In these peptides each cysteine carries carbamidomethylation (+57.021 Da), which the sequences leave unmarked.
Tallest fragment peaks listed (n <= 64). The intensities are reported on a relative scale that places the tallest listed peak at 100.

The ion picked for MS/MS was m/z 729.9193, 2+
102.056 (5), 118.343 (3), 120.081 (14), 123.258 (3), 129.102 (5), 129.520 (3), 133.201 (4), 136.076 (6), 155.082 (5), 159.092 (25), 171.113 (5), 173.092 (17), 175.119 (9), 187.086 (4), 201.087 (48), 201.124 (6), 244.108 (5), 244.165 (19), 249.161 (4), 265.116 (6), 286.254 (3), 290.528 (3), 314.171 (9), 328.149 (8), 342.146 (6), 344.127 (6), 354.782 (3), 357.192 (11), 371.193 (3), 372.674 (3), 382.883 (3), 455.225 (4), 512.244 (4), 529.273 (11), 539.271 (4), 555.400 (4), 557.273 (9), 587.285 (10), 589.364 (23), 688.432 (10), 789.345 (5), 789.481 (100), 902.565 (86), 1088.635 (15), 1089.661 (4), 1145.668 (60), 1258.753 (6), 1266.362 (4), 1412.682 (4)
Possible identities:
1. AELGWITVTSILR (almost certain)
Mods: none
Share of listed intensity explained: 75%
Cleavages seen: 8 of 12
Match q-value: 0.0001
Source protein: Titin isoform X1 (ttn.2, A0AC58GHF7)
Stretches of unproven order: A1-E2, T9-L12
Labelled peaks: y1 175.119 | y5 589.364 | y6 688.432 | y7 789.481 | y8 902.565 | y9 1088.635 | y10 1145.668 | y11 1258.753 | b2 201.087 | b3 314.171 | b4 371.193 | b5 557.273 | a2 173.092 | a5 529.273 | internal-LG 171.113 | internal-TV 201.124 | internal-GW 244.108 | internal-LGW 357.192 | immonium E 102.056 | immonium W 159.092

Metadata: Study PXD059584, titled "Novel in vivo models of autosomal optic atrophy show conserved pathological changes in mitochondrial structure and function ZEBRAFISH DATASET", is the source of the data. The biological source of the sample is Danio rerio. The proteins underwent trypsin digestion. Acquisition was done on Q Exactive. Fragments with a clear isotope pattern were recalculated as singly charged ions.